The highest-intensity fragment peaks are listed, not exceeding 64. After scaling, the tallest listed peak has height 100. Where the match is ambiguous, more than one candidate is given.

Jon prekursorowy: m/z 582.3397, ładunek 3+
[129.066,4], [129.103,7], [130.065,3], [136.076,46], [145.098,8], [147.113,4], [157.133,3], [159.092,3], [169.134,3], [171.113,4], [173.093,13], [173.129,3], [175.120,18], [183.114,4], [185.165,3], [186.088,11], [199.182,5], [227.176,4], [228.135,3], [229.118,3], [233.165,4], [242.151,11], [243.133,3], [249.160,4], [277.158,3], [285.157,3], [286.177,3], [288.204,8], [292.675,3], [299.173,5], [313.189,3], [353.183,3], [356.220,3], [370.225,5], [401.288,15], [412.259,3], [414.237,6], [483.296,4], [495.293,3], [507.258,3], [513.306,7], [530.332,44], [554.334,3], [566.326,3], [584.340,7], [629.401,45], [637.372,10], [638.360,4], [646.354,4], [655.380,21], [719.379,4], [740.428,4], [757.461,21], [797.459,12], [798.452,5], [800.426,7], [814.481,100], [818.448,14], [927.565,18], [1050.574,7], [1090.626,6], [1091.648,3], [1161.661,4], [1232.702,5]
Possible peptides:
- TALQVAAYLGQVELIR | very strong, 99%
Modified residues: none | Bond coverage: 14 of 15 | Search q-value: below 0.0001 | Source protein: E3 ubiquitin-protein ligase MIB2 (MIB2, Q96AX9) | Protein positions: 467-482 | Species: Homo sapiens | Neutral mass: 1743.997 Da | Stretches of unproven order: T1-A2
Labelled peaks: y1 (175.120), y2 (288.204), y3 (401.288), y4 (530.332), y5 (629.401), y6 (757.461), y7 (814.481), y8 (927.565), y9 (1090.626), y10 (1161.661), y11 (1232.702), b2 (173.093), b3 (286.177), b4 (414.237), b5 (513.306), b6 (584.340), b7 (655.380), b8 (818.448), y6-NH3 (740.428), y6-H2O++ (370.225), y7-NH3 (797.459), b5-H2O (495.293), b6-H2O (566.326), b7-H2O (637.372), b7-NH3 (638.360), b8-H2O (800.426), a2 (145.098), int. VA (171.113), int. GQ (186.088), int. LI-CO (199.182), int. LI (227.176), int. QV (228.135), int. VE (229.118), int. LQ (242.151), int. EL (243.133), int. YL-CO (249.160), int. YL (277.158), int. GQV (285.157), int. QVA (299.173), int. ALQ (313.189), int. ELI (356.220), int. ALQV (412.259), Imm-Y (136.076)

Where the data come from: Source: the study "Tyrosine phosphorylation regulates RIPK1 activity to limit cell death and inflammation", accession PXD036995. The sample was prepared from Homo sapiens. Experimental condition: strain: HEK293T; material: cells; genotype: overexpression of Flag-tagged human RIPK1; treatment: anti-Flag pull-down of Flag-RIPK1; extract: anti-Flag immunoprecipitate, in-gel tryptic digest. Digestion protease: trypsin. Instrument: Orbitrap Fusion, HCD.